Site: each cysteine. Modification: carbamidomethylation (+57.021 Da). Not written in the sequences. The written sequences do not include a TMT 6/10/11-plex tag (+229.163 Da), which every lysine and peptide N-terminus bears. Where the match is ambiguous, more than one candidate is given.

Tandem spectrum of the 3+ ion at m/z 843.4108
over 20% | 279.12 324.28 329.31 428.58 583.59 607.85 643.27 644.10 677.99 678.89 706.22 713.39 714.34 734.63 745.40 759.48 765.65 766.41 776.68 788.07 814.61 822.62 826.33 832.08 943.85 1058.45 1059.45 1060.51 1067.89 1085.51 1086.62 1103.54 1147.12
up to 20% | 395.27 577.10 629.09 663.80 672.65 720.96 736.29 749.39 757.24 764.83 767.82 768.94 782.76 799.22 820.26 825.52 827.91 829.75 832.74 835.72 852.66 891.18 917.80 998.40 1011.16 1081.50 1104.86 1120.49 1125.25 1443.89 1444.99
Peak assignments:
mz,ion
324.28,y3
329.31,b1
395.27,y4
428.58,b2
643.27,y6
644.10,y6 M+1
713.39,b12-H2O++
943.85,b17++
998.40,y10
1067.89,b19++
1085.51,y11
1103.54,b20++
1443.89,b12
1444.99,b12 M+1
First choice: VVGPNCLGCASVSGLNATFASSM, fairly confident
Modifications: only the fixed ones
Molecular formula: C103[13C]4H175N28[15N]O35S3
Precursor mass error: +1.3 ppm
Intensity explained: 28%
Cleavages seen: 7 of 22
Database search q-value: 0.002
Taxon: Paratrimastix pyriformis
Measured neutral mass: 2527.211 Da
Cleavage: one end was not made by the enzyme
Residues the ladder does not order: G3-V12, G14-A17, T18-F19, S21-M23

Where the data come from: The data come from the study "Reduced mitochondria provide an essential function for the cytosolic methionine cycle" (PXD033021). Material from Paratrimastix pyriformis was analysed. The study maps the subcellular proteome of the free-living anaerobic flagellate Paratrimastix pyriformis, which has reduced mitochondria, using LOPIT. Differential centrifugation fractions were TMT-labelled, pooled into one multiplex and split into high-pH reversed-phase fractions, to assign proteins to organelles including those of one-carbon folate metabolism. Conditions of this sample: material: cells; tmt channels: differential centrifugation subcellular fractions (LOPIT). The proteins had been digested by trypsin. Fragmentation by CID; spectra measured on Orbitrap Fusion. Fragment tolerance: 0.5 m/z.